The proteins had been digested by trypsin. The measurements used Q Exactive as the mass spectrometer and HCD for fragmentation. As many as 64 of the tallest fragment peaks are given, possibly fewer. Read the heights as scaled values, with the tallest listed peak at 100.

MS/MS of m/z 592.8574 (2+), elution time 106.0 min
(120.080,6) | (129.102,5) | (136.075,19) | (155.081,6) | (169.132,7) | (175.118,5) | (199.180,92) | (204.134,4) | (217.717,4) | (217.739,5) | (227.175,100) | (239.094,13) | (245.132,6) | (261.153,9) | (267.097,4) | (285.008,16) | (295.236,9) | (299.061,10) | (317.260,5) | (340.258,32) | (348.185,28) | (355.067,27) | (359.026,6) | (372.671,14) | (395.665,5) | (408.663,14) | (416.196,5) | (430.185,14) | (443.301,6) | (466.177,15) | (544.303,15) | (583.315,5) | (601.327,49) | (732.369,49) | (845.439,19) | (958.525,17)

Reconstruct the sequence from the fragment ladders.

A neutral mass of 1183.700 Da follows from the precursor at m/z 592.8574 with charge 2+.

From a start of water plus a proton (19.018), the y ions read from the C-terminal end:
y2 204.134: +185.116 = possibly G + K
y3 261.153: +57.019 = G
y4 348.185: +87.032 = S
y6 544.303: +196.118 = possibly P + V
y7 601.327: +57.024 = G
y8 732.369: +131.042 = M
y9 845.439: +113.070 = L/I
y10 958.525: +113.086 = L/I
The whole peptide (MH+) lies 226.18 above the last y ion, matching a mass that would fit L/I + L/I

In the b series, reading runs from the N-terminus and begins at a proton (1.007):
b2 227.175: +226.168 = a mass that would fit L/I + L/I
b3 340.258: +113.083 = L/I

These steps get as far as [226.168 Da]LLMG[196.118 Da]SG[185.116 Da], leaving the gaps open. Any L could be I.

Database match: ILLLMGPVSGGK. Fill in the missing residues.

226.168 = IL (calculated 226.168)
196.118 = PV (calculated 196.121)
185.116 = GK (calculated 185.116)
The peptide's calculated mass is 1183.700 Da.

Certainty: 99%
Peak labels:
* 129.102 = y1-H2O
* 155.081 = internal-GP
* 199.180 = a2
* 204.134 = y2
* 227.175 = b2
* 245.132 = internal-LM
* 261.153 = y3
* 340.258 = b3
* 348.185 = y4
* 544.303 = y6
* 583.315 = y7-H2O
* 601.327 = y7
* 732.369 = y8
* 845.439 = y9
* 958.525 = y10